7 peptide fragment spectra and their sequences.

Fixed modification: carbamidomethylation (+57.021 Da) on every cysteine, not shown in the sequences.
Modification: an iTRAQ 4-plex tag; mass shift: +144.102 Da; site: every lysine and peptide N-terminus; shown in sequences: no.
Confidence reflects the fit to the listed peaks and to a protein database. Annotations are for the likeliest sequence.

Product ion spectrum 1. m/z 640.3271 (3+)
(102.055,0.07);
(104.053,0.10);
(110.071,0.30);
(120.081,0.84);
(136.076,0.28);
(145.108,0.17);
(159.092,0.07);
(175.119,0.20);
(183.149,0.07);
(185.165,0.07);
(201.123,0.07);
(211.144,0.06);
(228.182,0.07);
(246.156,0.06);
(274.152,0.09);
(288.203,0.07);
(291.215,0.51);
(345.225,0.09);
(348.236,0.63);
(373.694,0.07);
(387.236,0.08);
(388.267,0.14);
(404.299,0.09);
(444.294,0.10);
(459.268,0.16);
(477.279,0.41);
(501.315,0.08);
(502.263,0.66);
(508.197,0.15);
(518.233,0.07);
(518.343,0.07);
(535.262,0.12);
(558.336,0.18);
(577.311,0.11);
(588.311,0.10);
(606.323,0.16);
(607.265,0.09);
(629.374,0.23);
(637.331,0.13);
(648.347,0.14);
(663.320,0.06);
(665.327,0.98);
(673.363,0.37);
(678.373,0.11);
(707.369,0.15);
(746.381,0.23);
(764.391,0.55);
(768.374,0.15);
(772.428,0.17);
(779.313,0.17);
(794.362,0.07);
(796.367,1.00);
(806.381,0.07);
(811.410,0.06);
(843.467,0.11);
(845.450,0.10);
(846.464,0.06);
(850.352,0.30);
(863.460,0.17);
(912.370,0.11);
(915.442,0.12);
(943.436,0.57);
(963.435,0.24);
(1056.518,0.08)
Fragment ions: {"291.215": "y_1", "348.236": "y_2", "477.279": "y_3", "606.323": "y_4", "707.369": "y_5", "764.391": "y_6", "863.460": "y_7", "274.152": "b_1", "387.236": "b_2", "502.263": "b_3", "665.327": "b_4", "796.367": "b_5", "943.436": "b_6", "1056.518": "b_7", "459.268": "y_3-H2O", "588.311": "y_4-H2O", "746.381": "y_6-H2O", "373.694": "y_6-H2O 2+", "845.450": "y_7-H2O", "246.156": "a_1", "637.331": "a_4", "768.374": "a_5", "915.442": "a_6", "102.055": "imm(E)", "104.053": "imm(M)", "120.081": "imm(F)", "136.076": "imm(Y)", "145.108": "whole tag"}
Leading candidate: EIDYMFLVGTEEGK
Conf.: 0.99
Alternative assignments: none
Chemical formula: C81[13C]6H135N17[15N]2O27S | Cleavages seen: 13 of 13 | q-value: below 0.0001 | Measured neutral mass: 1917.959 Da | Residues whose order the peaks leave open: none

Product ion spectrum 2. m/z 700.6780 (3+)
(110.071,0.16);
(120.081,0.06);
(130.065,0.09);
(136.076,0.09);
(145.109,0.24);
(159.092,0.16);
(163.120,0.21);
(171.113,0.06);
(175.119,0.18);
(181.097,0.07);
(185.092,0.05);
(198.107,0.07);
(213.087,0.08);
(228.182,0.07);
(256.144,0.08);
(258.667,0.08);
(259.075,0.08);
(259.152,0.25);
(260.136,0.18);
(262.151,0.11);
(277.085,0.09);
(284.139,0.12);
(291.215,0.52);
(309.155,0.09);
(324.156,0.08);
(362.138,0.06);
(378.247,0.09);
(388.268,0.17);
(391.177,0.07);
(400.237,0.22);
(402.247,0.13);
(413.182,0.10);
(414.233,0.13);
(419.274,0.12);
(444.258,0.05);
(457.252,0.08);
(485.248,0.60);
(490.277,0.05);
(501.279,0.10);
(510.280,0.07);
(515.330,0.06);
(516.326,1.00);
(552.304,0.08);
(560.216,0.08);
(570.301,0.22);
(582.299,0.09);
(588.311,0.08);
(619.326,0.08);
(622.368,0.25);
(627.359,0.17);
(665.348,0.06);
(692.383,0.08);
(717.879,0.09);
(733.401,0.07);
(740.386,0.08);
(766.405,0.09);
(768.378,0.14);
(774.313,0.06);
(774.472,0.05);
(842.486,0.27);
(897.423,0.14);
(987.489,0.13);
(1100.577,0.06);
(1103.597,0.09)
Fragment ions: {"291.215": "y_1", "419.274": "y_2", "516.326": "y_3", "258.667": "y_3 2+", "842.486": "y_6", "259.152": "b_1", "485.248": "b_3", "582.299": "b_4", "768.378": "b_5", "897.423": "b_6", "402.247": "y_2-NH3", "627.359": "y_4-NH3", "457.252": "a_3", "740.386": "a_5", "185.092": "internal DP-CO", "213.087": "internal DP", "256.144": "internal PW-CO", "259.075": "internal EM[+15.9949]-H2O", "277.085": "internal EM[+15.9949]", "284.139": "internal PW", "324.156": "internal PEP", "362.138": "internal M[+15.9949]VD", "413.182": "internal EPW", "560.216": "internal PWEM[+15.9949]", "774.313": "internal PWEM[+15.9949]VD", "159.092": "imm(W)", "145.109": "whole tag"}
Leading candidate: NPEPWEM[+15.9949]VDPTQPQK
Conf.: 0.99
Alternative assignments: none
Chemical formula: C87[13C]6H142N22[15N]2O29S | Cleavages seen: 9 of 14 | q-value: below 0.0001 | Measured neutral mass: 2099.012 Da | Residues whose order the peaks leave open: P2-E3, M7-D9, P10-Q12

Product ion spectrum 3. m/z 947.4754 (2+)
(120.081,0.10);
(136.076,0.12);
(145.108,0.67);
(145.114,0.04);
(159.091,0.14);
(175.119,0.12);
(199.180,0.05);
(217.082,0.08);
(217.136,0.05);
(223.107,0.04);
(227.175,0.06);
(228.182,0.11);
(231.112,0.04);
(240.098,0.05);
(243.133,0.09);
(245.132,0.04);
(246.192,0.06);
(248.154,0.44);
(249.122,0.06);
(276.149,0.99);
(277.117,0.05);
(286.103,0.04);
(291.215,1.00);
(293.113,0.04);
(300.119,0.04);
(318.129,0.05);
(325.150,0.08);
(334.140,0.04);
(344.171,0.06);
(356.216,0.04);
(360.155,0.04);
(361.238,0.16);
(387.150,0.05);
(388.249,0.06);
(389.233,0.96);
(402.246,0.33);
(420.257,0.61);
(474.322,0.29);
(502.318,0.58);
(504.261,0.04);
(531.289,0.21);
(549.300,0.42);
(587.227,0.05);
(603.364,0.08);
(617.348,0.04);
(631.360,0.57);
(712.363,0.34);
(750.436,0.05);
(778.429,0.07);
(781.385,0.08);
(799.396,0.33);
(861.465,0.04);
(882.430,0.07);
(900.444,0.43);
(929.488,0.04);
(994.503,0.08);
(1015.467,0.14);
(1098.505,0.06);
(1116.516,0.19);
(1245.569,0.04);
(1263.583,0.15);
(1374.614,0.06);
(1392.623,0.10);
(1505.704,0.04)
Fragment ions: {"291.215": "y_1", "420.257": "y_2", "549.300": "y_3", "712.363": "y_4", "799.396": "y_5", "900.444": "y_6", "1015.467": "y_7", "1116.516": "y_8", "1263.583": "y_9", "1392.623": "y_10", "1505.704": "y_11", "276.149": "b_1", "389.233": "b_2", "502.318": "b_3", "631.360": "b_4", "778.429": "b_5", "994.503": "b_7", "402.246": "y_2-H2O", "531.289": "y_3-H2O", "781.385": "y_5-H2O", "882.430": "y_6-H2O", "1098.505": "y_8-H2O", "1245.569": "y_9-H2O", "1374.614": "y_10-H2O", "861.465": "b_6-H2O", "248.154": "a_1", "361.238": "a_2", "474.322": "a_3", "603.364": "a_4", "750.436": "a_5", "199.180": "internal LL-CO", "217.082": "internal TD", "227.175": "internal LL", "231.112": "internal FT-H2O", "243.133": "internal LE", "249.122": "internal FT", "277.117": "internal EF", "293.113": "internal YE", "300.119": "internal TDT-H2O", "318.129": "internal TDT", "356.216": "internal LLE", "120.081": "imm(F)", "136.076": "imm(Y)", "145.108": "whole tag"}
Leading candidate: MLLEFTDTSYEEK
Conf.: 0.99
Alternative assignments: none
Chemical formula: C79[13C]6H132N16[15N]2O28S | Cleavages seen: 12 of 12 | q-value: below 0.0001 | Measured neutral mass: 1892.936 Da | Residues whose order the peaks leave open: none

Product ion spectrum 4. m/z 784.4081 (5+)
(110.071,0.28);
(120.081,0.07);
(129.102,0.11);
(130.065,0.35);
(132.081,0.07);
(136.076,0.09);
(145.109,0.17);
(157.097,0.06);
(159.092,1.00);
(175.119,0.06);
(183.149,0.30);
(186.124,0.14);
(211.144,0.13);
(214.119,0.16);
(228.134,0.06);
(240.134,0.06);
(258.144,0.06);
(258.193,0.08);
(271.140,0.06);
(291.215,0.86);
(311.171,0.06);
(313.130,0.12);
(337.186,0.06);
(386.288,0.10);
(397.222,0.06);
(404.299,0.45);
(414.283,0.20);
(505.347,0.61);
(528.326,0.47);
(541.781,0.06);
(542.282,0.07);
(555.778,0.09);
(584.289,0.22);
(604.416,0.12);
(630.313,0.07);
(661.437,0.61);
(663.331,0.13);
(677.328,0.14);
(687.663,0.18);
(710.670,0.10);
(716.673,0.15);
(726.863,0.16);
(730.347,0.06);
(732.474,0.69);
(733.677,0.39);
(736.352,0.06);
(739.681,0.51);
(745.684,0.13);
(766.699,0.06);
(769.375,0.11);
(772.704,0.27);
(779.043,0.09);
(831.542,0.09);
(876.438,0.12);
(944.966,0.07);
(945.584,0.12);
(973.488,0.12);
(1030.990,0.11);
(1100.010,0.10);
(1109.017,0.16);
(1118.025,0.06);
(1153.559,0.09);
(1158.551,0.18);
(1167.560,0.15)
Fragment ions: {"291.215": "y_1", "404.299": "y_2", "505.347": "y_3", "604.416": "y_4", "661.437": "y_5", "732.474": "y_6", "831.542": "y_7", "945.584": "y_8", "258.193": "b_1", "414.283": "b_3", "528.326": "b_4", "973.488": "b_8", "555.778": "b_9 2+", "1167.560": "b_10", "584.289": "b_10 2+", "677.328": "b_11 2+", "726.863": "b_12 2+", "876.438": "b_15 2+", "944.966": "b_16 2+", "630.313": "b_16 3+", "1030.990": "b_18 2+", "687.663": "b_18 3+", "716.673": "b_19 3+", "1118.025": "b_20 2+", "745.684": "b_20 3+", "1109.017": "b_20-H2O 2+", "1158.551": "b_21-H2O 2+", "386.288": "a_3", "129.102": "internal GV-CO", "157.097": "internal GV", "183.149": "internal PI-CO", "186.124": "internal VN-CO", "211.144": "internal PI", "214.119": "internal VN", "228.134": "internal VAG", "240.134": "internal GVT-H2O", "258.144": "internal GVT", "271.140": "internal GVN", "311.171": "internal VNP", "397.222": "internal PIW", "110.071": "imm(H)", "159.092": "imm(W)", "145.109": "whole tag"}
Leading candidate: LGVNPTSCHGWVLGEHGDSSVPIWSGVNVAGVTLK
Conf.: 0.99
Alternative assignments: none
Chemical formula: C169[13C]6H273N47[15N]2O51S | Cleavages seen: 21 of 34 | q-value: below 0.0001 | Measured neutral mass: 3917.004 Da | Residues whose order the peaks leave open: G2-V3, P5-C8, L13-E15, G17-D18, V21-V27

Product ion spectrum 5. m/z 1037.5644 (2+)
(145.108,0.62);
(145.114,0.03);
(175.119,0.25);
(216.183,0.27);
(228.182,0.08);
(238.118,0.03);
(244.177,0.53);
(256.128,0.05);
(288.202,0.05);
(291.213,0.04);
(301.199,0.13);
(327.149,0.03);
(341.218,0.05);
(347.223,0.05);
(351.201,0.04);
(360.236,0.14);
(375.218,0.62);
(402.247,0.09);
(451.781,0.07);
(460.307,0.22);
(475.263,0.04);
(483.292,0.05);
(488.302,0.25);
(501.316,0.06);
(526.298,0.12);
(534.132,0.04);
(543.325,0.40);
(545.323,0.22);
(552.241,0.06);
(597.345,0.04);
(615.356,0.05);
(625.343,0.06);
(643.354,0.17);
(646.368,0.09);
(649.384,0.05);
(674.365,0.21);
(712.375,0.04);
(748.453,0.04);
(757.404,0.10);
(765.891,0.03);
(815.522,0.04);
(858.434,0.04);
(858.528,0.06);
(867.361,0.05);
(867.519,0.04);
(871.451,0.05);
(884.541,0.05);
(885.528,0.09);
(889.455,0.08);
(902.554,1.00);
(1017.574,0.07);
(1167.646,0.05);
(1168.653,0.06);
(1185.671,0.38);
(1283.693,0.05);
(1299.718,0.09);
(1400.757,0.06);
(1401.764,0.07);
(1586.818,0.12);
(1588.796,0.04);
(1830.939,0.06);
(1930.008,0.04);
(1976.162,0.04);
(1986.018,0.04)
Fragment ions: {"175.119": "y_1", "288.202": "y_2", "543.325": "y_5", "815.522": "y_6", "902.554": "y_7", "1017.574": "y_8", "1185.671": "y_10", "1299.718": "y_11", "1400.757": "y_12", "1586.818": "y_14", "1830.939": "y_16", "244.177": "b_1", "375.218": "b_2", "488.302": "b_3", "545.323": "b_4", "674.365": "b_5", "889.455": "b_7", "526.298": "y_5-NH3", "884.541": "y_7-H2O", "885.528": "y_7-NH3", "1167.646": "y_10-H2O", "1168.653": "y_10-NH3", "757.404": "b_6-H2O", "871.451": "b_7-H2O", "216.183": "a_1", "347.223": "a_2", "460.307": "a_3", "646.368": "a_5", "238.118": "internal PGT-H2O", "256.128": "internal PGT", "360.236": "internal SK", "475.263": "internal DSK", "643.354": "internal PADSK", "145.108": "whole tag", "1401.764": "y_12 M+1"}
Leading candidate: VMLGETNPADSKPGTIR
Conf.: 0.99
Alternative assignments: none
Chemical formula: C83[13C]6H152N24[15N]2O28S | Cleavages seen: 13 of 16 | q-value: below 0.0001 | Measured neutral mass: 2073.114 Da | Residues whose order the peaks leave open: P8-A9, P13-T15

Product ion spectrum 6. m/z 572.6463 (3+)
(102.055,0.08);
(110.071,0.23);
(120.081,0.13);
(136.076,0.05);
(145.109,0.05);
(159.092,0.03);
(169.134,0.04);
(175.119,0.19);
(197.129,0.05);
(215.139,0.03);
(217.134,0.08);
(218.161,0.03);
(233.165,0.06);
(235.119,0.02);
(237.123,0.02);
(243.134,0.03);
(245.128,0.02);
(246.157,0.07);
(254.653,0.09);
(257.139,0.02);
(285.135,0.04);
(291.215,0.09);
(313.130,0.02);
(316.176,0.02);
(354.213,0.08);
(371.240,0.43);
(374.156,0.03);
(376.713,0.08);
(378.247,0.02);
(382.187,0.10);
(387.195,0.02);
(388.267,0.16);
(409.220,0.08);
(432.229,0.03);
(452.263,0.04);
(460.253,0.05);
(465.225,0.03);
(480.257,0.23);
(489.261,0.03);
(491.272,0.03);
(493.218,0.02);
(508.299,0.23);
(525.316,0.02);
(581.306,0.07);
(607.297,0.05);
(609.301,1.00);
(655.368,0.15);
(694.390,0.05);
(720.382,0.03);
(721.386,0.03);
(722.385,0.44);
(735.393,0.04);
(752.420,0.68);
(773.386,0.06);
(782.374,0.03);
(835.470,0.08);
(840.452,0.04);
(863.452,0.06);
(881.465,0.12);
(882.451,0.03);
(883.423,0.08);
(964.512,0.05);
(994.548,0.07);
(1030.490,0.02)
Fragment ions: {"175.119": "y_1", "371.240": "y_3", "508.299": "y_4", "254.653": "y_4 2+", "655.368": "y_5", "752.420": "y_6", "376.713": "y_6 2+", "881.465": "y_7", "994.548": "y_8", "246.157": "b_1", "409.220": "b_2", "480.257": "b_3", "609.301": "b_4", "722.385": "b_5", "835.470": "b_6", "964.512": "b_7", "354.213": "y_3-NH3", "491.272": "y_4-NH3", "735.393": "y_6-NH3", "863.452": "y_7-H2O", "432.229": "y_7-H2O 2+", "489.261": "y_8-NH3 2+", "218.161": "a_1", "452.263": "a_3", "581.306": "a_4", "694.390": "a_5", "169.134": "internal PV-CO", "197.129": "internal PV", "215.139": "internal EI-CO", "217.134": "internal PF-CO", "235.119": "internal HP", "243.134": "internal EI", "245.128": "internal PF", "257.139": "internal FH-CO", "285.135": "internal FH", "382.187": "internal PFH", "102.055": "imm(E)", "110.071": "imm(H)", "120.081": "imm(F)", "136.076": "imm(Y)", "145.109": "whole tag"}
Leading candidate: TYAEILEPFHPVR
Conf.: 0.99
Alternative assignments: none
Chemical formula: C78[13C]3H122N19[15N]O21 | Cleavages seen: 11 of 12 | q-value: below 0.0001 | Measured neutral mass: 1714.917 Da | Residues whose order the peaks leave open: P11-V12

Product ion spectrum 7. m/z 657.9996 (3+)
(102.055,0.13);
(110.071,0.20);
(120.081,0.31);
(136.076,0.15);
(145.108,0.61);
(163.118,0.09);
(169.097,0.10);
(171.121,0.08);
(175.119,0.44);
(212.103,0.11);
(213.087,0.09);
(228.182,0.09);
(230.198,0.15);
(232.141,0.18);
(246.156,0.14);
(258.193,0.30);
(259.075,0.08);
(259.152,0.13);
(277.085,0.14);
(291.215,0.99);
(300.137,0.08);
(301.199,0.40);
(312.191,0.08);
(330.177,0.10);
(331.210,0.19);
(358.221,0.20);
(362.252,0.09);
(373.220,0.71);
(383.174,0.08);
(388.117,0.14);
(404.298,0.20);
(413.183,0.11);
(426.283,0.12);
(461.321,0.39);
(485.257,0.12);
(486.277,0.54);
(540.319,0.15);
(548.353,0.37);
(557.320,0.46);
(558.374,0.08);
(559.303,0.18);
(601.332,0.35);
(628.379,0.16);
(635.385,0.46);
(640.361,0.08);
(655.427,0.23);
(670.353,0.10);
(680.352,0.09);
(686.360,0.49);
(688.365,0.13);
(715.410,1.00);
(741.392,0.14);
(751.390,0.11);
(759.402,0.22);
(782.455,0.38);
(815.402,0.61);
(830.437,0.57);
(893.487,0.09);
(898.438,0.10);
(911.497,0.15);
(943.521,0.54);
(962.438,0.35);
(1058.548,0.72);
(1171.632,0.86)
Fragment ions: {"291.215": "y_1", "404.298": "y_2", "461.321": "y_3", "548.353": "y_4", "635.385": "y_5", "782.455": "y_6", "911.497": "y_7", "259.152": "b_1", "358.221": "b_2", "486.277": "b_3", "557.320": "b_4", "686.360": "b_5", "815.402": "b_6", "962.438": "b_7", "893.487": "y_7-H2O", "898.438": "b_7-CH4SO", "102.055": "imm(E)", "120.081": "imm(F)", "145.108": "whole tag"}
Leading candidate: NVQAEEM[+15.9949]VEFSSGLK
Conf.: 0.99
Alternative assignments: none
Chemical formula: C79[13C]6H138N20[15N]2O29S | Cleavages seen: 14 of 14 | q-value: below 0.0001 | Measured neutral mass: 1970.977 Da | Residues whose order the peaks leave open: none

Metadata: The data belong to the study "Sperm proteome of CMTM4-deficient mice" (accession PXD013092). Species sampled: Mus musculus. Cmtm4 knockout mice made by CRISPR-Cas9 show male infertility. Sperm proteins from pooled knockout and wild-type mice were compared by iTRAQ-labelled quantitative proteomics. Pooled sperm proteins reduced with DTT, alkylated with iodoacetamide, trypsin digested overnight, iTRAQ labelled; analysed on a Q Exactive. Conditions of this sample: material: sperm; itraq mix: Cmtm4 knockout and wild type. Enzyme: trypsin. The mass spectrometer was Q Exactive.